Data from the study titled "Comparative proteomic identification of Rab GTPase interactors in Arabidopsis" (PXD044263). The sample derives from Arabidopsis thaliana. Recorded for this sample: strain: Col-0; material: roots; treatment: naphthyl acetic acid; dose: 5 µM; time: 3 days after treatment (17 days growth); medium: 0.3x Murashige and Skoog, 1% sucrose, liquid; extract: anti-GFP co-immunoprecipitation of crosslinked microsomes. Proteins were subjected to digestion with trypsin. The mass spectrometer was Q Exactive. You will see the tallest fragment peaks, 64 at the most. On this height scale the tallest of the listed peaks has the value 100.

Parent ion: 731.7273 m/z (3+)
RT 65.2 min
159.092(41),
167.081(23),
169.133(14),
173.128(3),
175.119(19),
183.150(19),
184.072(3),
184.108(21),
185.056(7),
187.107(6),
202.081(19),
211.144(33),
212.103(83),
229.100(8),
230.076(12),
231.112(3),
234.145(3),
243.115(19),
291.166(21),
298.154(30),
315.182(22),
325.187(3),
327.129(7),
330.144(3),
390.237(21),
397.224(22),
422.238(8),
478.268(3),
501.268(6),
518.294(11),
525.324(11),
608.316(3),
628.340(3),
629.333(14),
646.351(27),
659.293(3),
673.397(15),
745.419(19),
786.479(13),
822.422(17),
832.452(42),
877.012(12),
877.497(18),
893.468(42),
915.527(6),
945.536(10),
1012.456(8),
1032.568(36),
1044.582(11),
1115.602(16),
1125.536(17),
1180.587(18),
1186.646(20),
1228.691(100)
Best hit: NDPNPLWKPVSLSVQQVGSK
How sure: secure
Mods: none
Elemental formula: C98H157N27O30
Monoisotopic mass: 2192.1590 Da
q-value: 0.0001
Observed mass: 2192.160 Da
Order not fixed by the main ion series: N1-D2, P5-K8, P9-V10, S19-K20
Annotated peaks: y12 at 1228.691, PN internal at 212.103, y8 at 832.452, b16-18^2 at 893.468, immonium W at 159.092, y10 at 1032.568, PL internal at 211.144, y6 at 646.351, WK internal at 315.182, PLW internal at 397.224, y3 at 291.166, PN-28 internal at 184.108, y4 at 390.237, PL-28 internal at 183.150, a2 at 202.081, y7 at 745.419, y16^2 at 877.012, b2 at 230.076, y5 at 518.294, y9 at 945.536, PNPL internal at 422.238, b3 at 327.129, y5-17 at 501.268, y4-17^2 at 187.107, PNPLW internal at 608.316, y2 at 234.145, y6-18 at 628.340, NPL internal at 325.187